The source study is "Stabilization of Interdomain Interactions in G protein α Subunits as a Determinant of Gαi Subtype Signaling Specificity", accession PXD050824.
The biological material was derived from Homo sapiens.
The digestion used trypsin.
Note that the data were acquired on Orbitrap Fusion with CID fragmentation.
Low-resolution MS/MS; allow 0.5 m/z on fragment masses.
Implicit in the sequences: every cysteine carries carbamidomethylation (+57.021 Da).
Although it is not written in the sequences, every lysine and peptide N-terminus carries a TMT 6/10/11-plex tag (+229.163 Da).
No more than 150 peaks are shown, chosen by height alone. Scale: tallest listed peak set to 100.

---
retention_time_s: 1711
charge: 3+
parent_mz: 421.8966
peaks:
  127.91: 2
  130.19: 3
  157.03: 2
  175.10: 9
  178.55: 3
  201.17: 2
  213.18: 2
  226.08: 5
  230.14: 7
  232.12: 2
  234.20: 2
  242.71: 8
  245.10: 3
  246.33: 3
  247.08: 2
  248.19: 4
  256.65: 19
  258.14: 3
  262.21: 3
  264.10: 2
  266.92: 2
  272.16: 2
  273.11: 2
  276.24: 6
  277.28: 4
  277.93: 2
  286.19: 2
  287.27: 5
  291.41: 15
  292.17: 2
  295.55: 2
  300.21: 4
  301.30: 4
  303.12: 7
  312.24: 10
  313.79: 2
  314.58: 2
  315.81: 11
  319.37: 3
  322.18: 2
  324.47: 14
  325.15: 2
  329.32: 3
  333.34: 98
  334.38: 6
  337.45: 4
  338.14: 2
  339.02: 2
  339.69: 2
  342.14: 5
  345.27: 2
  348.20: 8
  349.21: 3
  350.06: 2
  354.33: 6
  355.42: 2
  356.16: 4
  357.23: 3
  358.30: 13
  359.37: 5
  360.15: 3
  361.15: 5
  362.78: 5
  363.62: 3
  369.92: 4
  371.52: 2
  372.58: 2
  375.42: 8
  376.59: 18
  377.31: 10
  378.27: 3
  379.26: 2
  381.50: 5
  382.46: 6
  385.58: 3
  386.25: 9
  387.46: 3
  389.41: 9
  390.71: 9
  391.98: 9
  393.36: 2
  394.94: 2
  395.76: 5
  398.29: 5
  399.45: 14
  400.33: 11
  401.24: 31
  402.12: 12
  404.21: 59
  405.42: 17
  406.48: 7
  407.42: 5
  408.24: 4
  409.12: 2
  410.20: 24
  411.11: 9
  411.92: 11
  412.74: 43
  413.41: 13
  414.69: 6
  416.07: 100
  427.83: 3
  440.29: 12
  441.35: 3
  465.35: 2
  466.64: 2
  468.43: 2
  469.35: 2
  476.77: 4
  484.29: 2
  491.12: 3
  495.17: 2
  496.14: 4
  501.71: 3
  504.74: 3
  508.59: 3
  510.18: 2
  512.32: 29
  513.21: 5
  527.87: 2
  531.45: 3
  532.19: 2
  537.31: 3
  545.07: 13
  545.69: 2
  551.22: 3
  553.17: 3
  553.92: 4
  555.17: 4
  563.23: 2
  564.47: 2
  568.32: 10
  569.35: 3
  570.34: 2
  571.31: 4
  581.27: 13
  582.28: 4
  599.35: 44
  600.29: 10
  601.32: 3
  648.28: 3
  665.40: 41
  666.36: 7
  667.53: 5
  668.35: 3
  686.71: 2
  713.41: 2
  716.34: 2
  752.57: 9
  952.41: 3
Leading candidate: GPQSPQQHR
P(correct): 99%
Runners-up: -
Precursor mass error: -0.2 ppm | Cleavages seen: 7 of 8 | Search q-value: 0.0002 | Protein's organism: Homo sapiens
Peaks accounted for: 416.07 is precursor-H2O 3+ | 333.34 is y5 2+ | 599.35 is b4 | 412.74 is b6 2+ | 665.40 is y5 | 512.32 is b3 | 376.59 is y6 2+ | 291.41 is b4-H2O 2+ | 581.27 is b4-H2O | 440.29 is y3 | 600.29 is b4 isotope | 568.32 is y4 | 312.24 is y2 | 175.10 is y1 | 752.57 is y6 | 666.36 is y5 isotope | 513.21 is b3 isotope | 287.27 is b1 | 582.28 is b4-H2O isotope | 441.35 is y3 isotope | 569.35 is y4 isotope